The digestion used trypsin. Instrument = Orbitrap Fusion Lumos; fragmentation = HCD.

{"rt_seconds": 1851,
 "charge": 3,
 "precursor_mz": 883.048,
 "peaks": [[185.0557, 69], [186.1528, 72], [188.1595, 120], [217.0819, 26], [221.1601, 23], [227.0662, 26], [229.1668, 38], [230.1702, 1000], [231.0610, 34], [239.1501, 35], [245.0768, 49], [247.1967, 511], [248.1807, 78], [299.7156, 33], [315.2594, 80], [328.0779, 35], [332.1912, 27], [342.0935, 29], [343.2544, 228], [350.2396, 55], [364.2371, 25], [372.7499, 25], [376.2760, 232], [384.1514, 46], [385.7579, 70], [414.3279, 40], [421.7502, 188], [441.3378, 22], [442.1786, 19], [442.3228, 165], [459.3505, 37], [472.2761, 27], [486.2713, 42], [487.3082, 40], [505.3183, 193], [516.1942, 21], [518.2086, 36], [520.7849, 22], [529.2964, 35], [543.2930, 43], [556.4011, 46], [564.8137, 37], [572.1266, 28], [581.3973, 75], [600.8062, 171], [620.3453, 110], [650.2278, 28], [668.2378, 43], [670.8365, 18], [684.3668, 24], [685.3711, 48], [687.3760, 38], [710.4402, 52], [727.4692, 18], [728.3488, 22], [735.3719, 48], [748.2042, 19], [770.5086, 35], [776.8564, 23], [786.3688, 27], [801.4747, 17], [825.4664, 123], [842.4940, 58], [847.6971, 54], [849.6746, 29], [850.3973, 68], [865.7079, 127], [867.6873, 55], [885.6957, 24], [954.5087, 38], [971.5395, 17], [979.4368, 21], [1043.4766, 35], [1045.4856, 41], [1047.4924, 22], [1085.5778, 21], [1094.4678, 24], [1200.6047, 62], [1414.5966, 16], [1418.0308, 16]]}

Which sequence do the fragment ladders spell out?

The neutral mass of the precursor (m/z 883.048, 3+) is 2646.122 Da.

y ladder, starting at 19.018 for water plus a proton, read from the C-terminus:
y1 376.2760: +357.2582 = K(+229.16)
y2 505.3183: +129.0423 = E
y3 620.3453: +115.0270 = D
y4 735.3719: +115.0266 = D
y5 850.3973: +115.0254 = D
y6 979.4368: +129.0395 = E
y7 1094.4678: +115.0310 = D
The gap from the last y ion to the whole peptide (MH+) is 1552.66, which corresponds to a gap, not read here

b series, read from the N-terminus, starting from a proton (1.007):
b1 343.2544: +342.2471 = L/I with the terminal +229.16
b2 442.3228: +99.0684 = V
b4 727.4692: +285.1464 = a gap (could be E + R, or V + W, in either order)
b5 842.4940: +115.0248 = D
b6 971.5395: +129.0455 = E
b7 1085.5778: +114.0383 = N
b8 1200.6047: +115.0269 = D

From b 1200.6047, y 1094.4678 and the neutral mass: 353.06 = a gap, not read here

Putting the steps together: (+229.16)-LV<gap 285.1464>DEND<gap 353.06>DEDDDEK(+229.16). This is not a full sequence. I and L are not distinguished.

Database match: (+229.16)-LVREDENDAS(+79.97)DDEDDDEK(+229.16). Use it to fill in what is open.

Gap 285.1464 -> RE (285.144)
Gap 353.06 -> AS(+79.97)D (353.062)
Peptide mass: 2646.122 Da (calculated).

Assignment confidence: 99%
Explained peaks: 376.2760: y1; 505.3183: y2; 620.3453: y3; 735.3719: y4; 850.3973: y5; 979.4368: y6; 1094.4678: y7; 343.2544: b1; 442.3228: b2; 299.7156: b3(2+); 727.4692: b4; 364.2371: b4(2+); 842.4940: b5; 421.7502: b5(2+); 971.5395: b6; 486.2713: b6(2+); 1085.5778: b7; 543.2930: b7(2+); 1200.6047: b8; 600.8062: b8(2+); 487.3082: y2-18; 581.3973: b3-17; 710.4402: b4-17; 825.4664: b5-17; 954.5087: b6-17; 670.8365: b10-98(2+); 728.3488: b11-98(2+); 315.2594: a1; 414.3279: a2; 230.1702: tag ion